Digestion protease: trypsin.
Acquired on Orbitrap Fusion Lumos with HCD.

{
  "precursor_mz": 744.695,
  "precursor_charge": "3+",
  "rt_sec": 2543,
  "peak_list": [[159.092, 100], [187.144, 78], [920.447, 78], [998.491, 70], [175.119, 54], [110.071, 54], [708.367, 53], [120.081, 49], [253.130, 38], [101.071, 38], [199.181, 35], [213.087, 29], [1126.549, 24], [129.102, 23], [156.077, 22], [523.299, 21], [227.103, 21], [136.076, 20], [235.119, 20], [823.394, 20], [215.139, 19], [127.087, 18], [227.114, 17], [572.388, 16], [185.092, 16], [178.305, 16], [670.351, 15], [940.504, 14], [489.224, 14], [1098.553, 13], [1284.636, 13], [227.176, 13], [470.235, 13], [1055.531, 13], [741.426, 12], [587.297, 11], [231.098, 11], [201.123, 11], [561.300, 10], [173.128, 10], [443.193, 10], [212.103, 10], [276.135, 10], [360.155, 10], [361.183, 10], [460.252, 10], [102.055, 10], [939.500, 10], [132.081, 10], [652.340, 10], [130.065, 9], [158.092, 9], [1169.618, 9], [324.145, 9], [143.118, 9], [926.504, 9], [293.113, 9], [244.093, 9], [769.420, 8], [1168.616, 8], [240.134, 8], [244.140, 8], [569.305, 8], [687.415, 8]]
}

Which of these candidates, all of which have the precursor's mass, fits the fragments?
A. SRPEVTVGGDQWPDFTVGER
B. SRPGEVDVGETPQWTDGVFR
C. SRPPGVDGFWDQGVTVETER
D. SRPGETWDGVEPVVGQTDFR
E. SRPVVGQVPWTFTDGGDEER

Final answer: A, SRPEVTVGGDQWPDFTVGER. Compare the matched b and y ions: 14 for A, 2 for B, 2 for C, 3 for D and 2 for E.

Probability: 0.99
Assigned peaks:
101.071,immonium Q
102.055,immonium E
120.081,immonium F
158.092,y1-NH3
159.092,immonium W
173.128,int(VT-CO)
175.119,y1
185.092,int(PD-CO)
201.123,int(VT)
213.087,int(PD)
227.103,int(PE)
227.114,b2-NH3
244.093,int(DQ)
244.140,b2
360.155,int(PDF)
361.183,y3
460.252,y4
470.235,b4
561.300,y5
569.305,b5
652.340,b6-H2O
670.351,b6
708.367,y6
741.426,a7
769.420,b7
823.394,y7
920.447,y8
998.491,b10
1098.553,a11
1126.549,b11